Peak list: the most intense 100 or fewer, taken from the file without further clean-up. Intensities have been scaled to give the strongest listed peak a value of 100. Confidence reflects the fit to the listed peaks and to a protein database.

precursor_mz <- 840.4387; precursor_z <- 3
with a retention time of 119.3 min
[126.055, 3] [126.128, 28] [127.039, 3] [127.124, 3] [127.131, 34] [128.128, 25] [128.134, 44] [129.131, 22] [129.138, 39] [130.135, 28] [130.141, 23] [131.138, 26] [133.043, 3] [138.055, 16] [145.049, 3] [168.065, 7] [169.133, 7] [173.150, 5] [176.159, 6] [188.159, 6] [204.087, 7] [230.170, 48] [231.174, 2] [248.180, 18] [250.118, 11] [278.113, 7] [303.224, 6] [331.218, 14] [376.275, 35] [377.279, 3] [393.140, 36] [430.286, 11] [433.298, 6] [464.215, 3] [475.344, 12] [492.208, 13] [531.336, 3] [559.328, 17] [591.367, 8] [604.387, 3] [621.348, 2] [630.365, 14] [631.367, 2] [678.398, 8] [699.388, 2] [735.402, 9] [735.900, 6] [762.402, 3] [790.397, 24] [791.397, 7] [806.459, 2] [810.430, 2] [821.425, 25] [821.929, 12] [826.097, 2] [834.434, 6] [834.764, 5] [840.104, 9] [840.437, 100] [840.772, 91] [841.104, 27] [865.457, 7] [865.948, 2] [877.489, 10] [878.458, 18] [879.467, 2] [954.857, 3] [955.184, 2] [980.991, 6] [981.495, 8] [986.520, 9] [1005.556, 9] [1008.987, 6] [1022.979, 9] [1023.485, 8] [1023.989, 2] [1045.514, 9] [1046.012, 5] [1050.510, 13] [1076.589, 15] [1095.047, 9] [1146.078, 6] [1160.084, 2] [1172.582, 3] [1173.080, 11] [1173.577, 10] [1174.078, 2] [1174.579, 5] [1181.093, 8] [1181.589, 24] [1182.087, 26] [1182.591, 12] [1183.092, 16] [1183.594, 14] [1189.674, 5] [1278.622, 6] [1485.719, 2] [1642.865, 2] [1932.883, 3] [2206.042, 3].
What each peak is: 376.275 is y(1)+, 475.344 is y(2)+, 604.387 is y(3)+, 878.458 is y(5)+, 1050.510 is y(7)+, 1278.622 is y(9)+, 865.457 is y(13)++, 980.991 is y(15)++, 1045.514 is y(16)++, 1095.047 is y(17)++, 331.218 is b(1)+, 430.286 is b(2)+, 559.328 is b(3)+, 630.365 is b(4)+, 790.397 is b(5)+, 986.520 is b(7)+, 621.348 is b(9)++, 735.402 is b(11)++, 821.425 is b(13)++, 1022.979 is b(16)++, 303.224 is a(1)+, 531.336 is a(3)+, 762.402 is a(5)+, 834.434 is prec-H2O+++, 840.437 is prec+++, 133.043 is imm(C(cam)), 230.170 is tag ion, 126.128 is reporter, 127.124 is reporter, 127.131 is reporter, 128.128 is reporter, 128.134 is reporter, 129.131 is reporter, 129.138 is reporter, 130.135 is reporter, 130.141 is reporter, 131.138 is reporter, 231.174 is tag ion iso1, 377.279 is y(1)+ iso1, 631.367 is b(4)+ iso1, 735.900 is b(11)++ iso1, 791.397 is b(5)+ iso1, 821.929 is b(13)++ iso1, 834.764 is prec-H2O+++ iso1, 840.772 is prec+++ iso1, 841.104 is prec+++ iso2, 879.467 is y(5)+ iso1, 981.495 is y(15)++ iso1, 1023.485 is b(16)++ iso1, 1023.989 is b(16)++ iso2, 1046.012 is y(16)++ iso1
Best match: [TMT6plex]-TVEAC[Carbamidomethyl]PVVRVEGDNC[Carbamidomethyl]EVK[TMT6plex]
ID confidence: 99%
Theoretical neutral mass: 2518.2925 Da; Mass error: +0.7 ppm; Matched intensity: 69%; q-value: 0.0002; From protein: Cation-independent mannose-6-phosphate receptor (IGF2R, P11717); Organism: Homo sapiens; Residues whose order the peaks leave open: P6-V7, V8-R9, V10-E11, G12-D13, N14-C15

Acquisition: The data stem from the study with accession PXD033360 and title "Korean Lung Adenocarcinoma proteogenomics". Sample: Homo sapiens. Recorded for this sample: material: lung tissue; clinical group: never-smoker lung adenocarcinoma without EGFR or ALK alteration; extract: tryptic peptides, high-pH reversed-phase fraction, global proteome; fraction: 1. Digestion enzyme: trypsin. Run on Q Exactive, fragmented with HCD.